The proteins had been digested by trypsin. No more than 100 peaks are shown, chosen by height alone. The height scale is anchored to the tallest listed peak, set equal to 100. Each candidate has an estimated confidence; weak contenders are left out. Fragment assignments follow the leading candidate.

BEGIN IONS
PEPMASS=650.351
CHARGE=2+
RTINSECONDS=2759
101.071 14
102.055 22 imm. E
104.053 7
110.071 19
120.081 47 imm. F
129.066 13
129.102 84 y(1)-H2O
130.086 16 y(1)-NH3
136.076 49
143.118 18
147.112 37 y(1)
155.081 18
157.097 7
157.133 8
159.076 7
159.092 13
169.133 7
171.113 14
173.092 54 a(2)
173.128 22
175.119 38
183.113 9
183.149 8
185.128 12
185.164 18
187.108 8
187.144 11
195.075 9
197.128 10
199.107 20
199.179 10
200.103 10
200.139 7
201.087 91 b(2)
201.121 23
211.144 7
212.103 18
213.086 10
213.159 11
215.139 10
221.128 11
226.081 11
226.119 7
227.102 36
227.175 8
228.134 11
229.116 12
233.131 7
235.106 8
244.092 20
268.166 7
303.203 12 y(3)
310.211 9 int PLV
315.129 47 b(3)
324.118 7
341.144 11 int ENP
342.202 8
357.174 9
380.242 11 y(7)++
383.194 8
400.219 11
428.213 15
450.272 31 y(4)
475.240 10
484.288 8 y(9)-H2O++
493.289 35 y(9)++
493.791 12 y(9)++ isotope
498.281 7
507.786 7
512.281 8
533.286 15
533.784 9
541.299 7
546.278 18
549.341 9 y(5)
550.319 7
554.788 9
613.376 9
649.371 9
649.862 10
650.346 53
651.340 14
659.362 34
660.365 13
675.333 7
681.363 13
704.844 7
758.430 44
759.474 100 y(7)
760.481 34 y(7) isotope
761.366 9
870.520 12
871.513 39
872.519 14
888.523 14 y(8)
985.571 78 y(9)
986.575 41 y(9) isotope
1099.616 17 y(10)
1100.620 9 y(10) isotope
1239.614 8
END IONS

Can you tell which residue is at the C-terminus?
K, lysine.

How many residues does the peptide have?
Length: 12 residues.

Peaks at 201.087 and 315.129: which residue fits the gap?
Between the peaks lies a gap of 114.042, matching asparagine (N), for which the residue mass is 114.043.

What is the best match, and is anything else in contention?
AENPEPLVFGVK
Confidence: 0.99